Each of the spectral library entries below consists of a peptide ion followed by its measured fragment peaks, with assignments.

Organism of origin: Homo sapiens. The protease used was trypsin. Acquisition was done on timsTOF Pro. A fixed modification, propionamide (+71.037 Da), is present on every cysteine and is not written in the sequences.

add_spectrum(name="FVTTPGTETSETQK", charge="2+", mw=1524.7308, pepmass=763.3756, masses=[219.151, 304.151, 330.183, 332.167, 348.195, 373.223, 376.222, 377.221, 383.194, 387.203, 403.106, 403.242, 404.219, 405.217, 413.221, 415.228, 420.128, 421.245, 431.231, 431.252, 431.278, 433.167, 449.239, 450.249, 453.215, 483.246, 506.269, 516.731, 529.222, 530.252, 536.756, 538.243, 539.258, 571.234, 572.753, 581.263, 581.776, 583.212, 589.784, 592.291, 606.038, 609.291, 618.320, 622.297, 622.797, 631.292, 632.752, 633.792, 634.302, 640.302, 640.314, 641.767, 645.376, 666.292, 668.757, 671.825, 675.229, 676.321, 693.340, 695.834, 715.307, 715.332, 715.381, 715.825, 722.311, 732.862, 745.296, 745.362, 745.866, 754.240, 754.368, 754.810, 754.870, 755.886, 756.359, 757.330, 765.349, 765.861, 785.336, 820.368, 822.381, 849.473, 850.466, 858.386, 913.377, 923.427, 924.444, 935.388, 966.445, 980.453, 1059.494, 1060.493, 1077.504, 1157.449, 1178.552, 1244.572, 1252.507, 1261.587, 1279.596, 1281.638], heights=[70, 19, 77, 31, 135, 22, 46, 19, 23, 37, 22, 34, 59, 55, 51, 25, 20, 67, 245, 27, 23, 19, 84, 34, 32, 29, 21, 19, 23, 29, 19, 20, 601, 21, 21, 21, 31, 22, 229, 38, 24, 34, 21, 20, 30, 25, 23, 23, 123, 57, 20, 20, 20, 21, 19, 34, 26, 20, 109, 22, 29, 37, 23, 19, 37, 44, 22, 76, 135, 21, 46, 42, 65, 26, 25, 20, 181, 63, 44, 27, 45, 21, 20, 20, 24, 24, 30, 20, 20, 131, 23, 29, 999, 32, 166, 23, 24, 21, 168, 21], annotation=["a2+", "", "b3-H2O+", "", "b3+", "", "y3+", "", "", "", "", "", "", "", "", "", "", "a4+", "b4-H2O+", "", "", "", "b4+", "", "y8-H2O++", "", "", "", "", "y10-H2O++", "", "", "y10++", "", "", "y11-NH3++", "", "", "y11++", "y5+", "", "", "", "", "", "y12-H2O++", "", "", "", "y12++", "", "", "", "", "", "", "", "y6-NH3+", "y6+", "", "", "", "", "", "", "", "", "", "", "", "prec-H2O++", "", "prec-NH3++", "", "", "", "", "", "", "", "y7+", "", "", "", "", "y8+", "", "", "", "y9+", "y10-H2O+", "y10-NH3+", "y10+", "", "y11+", "", "", "y12-H2O+", "y12+", ""])
Conf.: 0.99